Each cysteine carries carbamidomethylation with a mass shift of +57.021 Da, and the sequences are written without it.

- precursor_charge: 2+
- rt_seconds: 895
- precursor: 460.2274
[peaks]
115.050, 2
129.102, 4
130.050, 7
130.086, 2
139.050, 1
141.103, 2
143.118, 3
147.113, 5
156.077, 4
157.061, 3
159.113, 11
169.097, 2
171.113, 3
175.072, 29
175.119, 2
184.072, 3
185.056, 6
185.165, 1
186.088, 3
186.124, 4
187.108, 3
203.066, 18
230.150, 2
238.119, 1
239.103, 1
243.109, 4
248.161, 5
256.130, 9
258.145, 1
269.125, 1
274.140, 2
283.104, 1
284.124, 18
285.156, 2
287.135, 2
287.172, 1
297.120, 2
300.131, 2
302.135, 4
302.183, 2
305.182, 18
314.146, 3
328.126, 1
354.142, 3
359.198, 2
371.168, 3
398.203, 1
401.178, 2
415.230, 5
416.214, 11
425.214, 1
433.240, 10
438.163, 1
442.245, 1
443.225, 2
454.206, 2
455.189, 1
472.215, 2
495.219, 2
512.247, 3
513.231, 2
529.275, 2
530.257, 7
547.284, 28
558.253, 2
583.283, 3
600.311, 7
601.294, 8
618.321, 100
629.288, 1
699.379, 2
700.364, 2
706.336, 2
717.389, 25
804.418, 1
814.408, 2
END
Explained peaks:
y1 +K 147.11
y2 +T 248.16
y3 +G 305.18
y4 +Q 433.24
y5 +N 547.28
y6 +A 618.32
y7 +V 717.39
y7^2 359.20
y8 +S 804.42
b2 +DS 203.07
b3 +V 302.14
y1-H2O 129.10
y1-NH3 130.09
y2-H2O 230.15
y3-H2O 287.17
y4-H2O 415.23
y4-NH3 416.21
y5-H2O 529.28
y5-NH3 530.26
y6-H2O 600.31
y6-NH3 601.29
y7-H2O 699.38
y7-NH3 700.36
b2-H2O 185.06
b3-H2O 284.12
a2 175.07
internal VA-CO 143.12
internal SV-CO 159.11
internal SV-H2O 169.10
internal VA 171.11
internal AN 186.09
internal SV 187.11
internal NQ 243.11
internal SVA 258.15
internal QGT-H2O 269.13
internal VAN 285.16
internal QGT 287.14
internal NQG 300.13
internal ANQ 314.15
internal ANQG 371.17
internal NQGT 401.18
Top hit: DSVANQGTK
Assignment confidence: 0.99
Elemental formula: C36H62N12O16 | Theoretical neutral mass: 918.4407 Da | Precursor error: -0.5 ppm | Intensity explained: 82% | Bonds covered: 8 of 8 | From protein: Ribosome-binding protein 1 (RRBP1, Q9P2E9) | Position in protein: 551-559 | Organism: Homo sapiens | Observed mass: 918.440 Da | Residues whose order the peaks leave open: none

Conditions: The sample was obtained from Homo sapiens. Conditions of this sample: clinical group: histologically normal; time: fetal; material: placenta; extract: basic reversed-phase peptide fractionation; method: basic reversed-phase fractionation, LTQ Orbitrap Elite; fraction: 21. For these spectra the fragmentation method was HCD.